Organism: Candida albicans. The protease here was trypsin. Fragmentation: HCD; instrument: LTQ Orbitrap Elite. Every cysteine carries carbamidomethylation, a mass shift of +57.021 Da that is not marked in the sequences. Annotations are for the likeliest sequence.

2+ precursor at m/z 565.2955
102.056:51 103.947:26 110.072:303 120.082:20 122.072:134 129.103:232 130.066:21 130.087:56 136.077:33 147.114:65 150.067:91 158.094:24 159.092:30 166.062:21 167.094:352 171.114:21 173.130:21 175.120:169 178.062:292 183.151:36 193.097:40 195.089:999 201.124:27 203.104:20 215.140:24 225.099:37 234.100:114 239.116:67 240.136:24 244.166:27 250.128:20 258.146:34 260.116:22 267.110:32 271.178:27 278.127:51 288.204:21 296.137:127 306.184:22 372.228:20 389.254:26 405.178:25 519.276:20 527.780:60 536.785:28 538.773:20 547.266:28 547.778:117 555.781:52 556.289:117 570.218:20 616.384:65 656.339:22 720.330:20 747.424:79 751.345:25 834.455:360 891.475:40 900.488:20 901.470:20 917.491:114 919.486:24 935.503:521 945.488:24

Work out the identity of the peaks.
175.120 is y1, 288.204 is y2, 389.254 is y3, 616.384 is y5, 747.424 is y6, 834.455 is y7, 935.503 is y8, 536.785 is y9++, 195.089 is b2, 296.137 is b3, 158.094 is y1-NH3, 271.178 is y2-NH3, 372.228 is y3-NH3, 917.491 is y8-H2O, 527.780 is y9-H2O++, 278.127 is b3-H2O, 167.094 is a2, 556.289 is prec-H2O++, 215.140 is internal LT, 239.116 is internal HT, 110.072 is imm(H)

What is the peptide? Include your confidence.
GHTSMNLTLR
Assignment confidence: 0.99

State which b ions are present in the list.
b2 and b3.